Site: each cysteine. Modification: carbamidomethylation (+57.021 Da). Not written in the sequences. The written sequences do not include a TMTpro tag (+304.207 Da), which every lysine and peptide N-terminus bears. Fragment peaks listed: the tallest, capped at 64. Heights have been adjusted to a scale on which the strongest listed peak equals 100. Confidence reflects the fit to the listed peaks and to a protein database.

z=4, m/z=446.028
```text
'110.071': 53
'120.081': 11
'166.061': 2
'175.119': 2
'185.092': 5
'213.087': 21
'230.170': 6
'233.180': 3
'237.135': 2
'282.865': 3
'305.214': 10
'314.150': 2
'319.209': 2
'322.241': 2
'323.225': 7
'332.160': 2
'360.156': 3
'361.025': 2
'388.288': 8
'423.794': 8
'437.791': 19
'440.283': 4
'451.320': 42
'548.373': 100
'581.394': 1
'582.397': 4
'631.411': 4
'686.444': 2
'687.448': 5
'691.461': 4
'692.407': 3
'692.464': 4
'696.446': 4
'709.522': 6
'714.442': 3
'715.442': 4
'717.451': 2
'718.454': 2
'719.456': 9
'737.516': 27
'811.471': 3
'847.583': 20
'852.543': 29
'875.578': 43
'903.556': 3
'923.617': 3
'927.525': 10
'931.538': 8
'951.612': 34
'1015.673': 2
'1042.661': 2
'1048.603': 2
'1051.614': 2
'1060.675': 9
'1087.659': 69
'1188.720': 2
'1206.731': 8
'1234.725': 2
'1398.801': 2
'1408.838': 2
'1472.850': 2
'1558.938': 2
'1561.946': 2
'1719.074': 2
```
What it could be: {"KHPDFPK": 0.90}
Calculated mass: 1780.0817 Da
Bond coverage: 4 of 6
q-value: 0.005
Precursor neutral mass: 1780.083 Da
Fragment matches:
451.320,y1
548.373,y2
737.516,b1
437.791,b2++
709.522,a1
360.156,internal PDF
110.071,immonium H
120.081,immonium F
305.214,intact tag

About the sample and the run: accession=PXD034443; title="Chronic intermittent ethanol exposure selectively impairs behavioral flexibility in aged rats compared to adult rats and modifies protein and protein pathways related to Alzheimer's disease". Organism: Rattus norvegicus. Sample details: material: hippocampus; time: young adult (8 weeks old at start); tmt mix: ethanol gavage and water gavage rats; fraction: 13. For digestion, trypsin was used. The experiment used Q Exactive HF as its mass spectrometer.